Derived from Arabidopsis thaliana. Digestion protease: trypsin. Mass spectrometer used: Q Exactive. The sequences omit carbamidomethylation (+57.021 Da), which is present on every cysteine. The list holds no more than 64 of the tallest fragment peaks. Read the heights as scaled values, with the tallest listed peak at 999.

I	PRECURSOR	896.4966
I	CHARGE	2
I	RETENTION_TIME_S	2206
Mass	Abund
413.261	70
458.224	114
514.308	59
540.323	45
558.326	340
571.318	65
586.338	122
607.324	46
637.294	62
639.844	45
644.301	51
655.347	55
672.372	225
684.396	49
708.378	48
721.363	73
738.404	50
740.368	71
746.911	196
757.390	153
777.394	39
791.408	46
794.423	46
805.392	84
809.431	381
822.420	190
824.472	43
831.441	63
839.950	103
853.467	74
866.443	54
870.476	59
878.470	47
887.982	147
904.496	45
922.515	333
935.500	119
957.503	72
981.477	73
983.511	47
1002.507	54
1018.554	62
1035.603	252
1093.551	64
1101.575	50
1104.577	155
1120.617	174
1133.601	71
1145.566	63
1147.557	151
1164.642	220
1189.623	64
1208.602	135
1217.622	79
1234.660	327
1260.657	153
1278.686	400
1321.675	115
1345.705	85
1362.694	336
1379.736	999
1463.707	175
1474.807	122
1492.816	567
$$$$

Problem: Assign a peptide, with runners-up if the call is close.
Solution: LWITNEIIHNPTVNK (0.99)

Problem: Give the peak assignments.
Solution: b3 = 413.261 | internal ITNE = 458.224 | b4 = 514.308 | y5-H2O = 540.323 | y5 = 558.326 | y11++ = 639.844 | y6-NH3 = 655.347 | y6 = 672.372 | b12-NH3++ = 708.378 | y13-NH3++ = 738.404 | b6-NH3 = 740.368 | y13++ = 746.911 | b6 = 757.390 | y7 = 809.431 | y14-NH3++ = 831.441 | y14++ = 839.950 | b7 = 870.476 | prec-NH3++ = 887.982 | y8-H2O = 904.496 | y8 = 922.515 | y9 = 1035.603 | b9 = 1120.617 | y10 = 1164.642 | b10-NH3 = 1217.622 | b10 = 1234.660 | y11 = 1278.686 | y12-NH3 = 1362.694 | y12 = 1379.736 | y13-H2O = 1474.807 | y13 = 1492.816

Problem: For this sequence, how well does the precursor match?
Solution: The calculated value is m/z 896.4912, and the resulting error is +6.0 ppm.

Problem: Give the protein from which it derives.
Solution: 4-hydroxy-3-methylbut-2-enyl diphosphate reductase, chloroplastic (ISPH, Q94B35), residues 144 to 158; the same sequence is also encoded elsewhere (other genes: 2).

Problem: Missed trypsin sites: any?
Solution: There are none.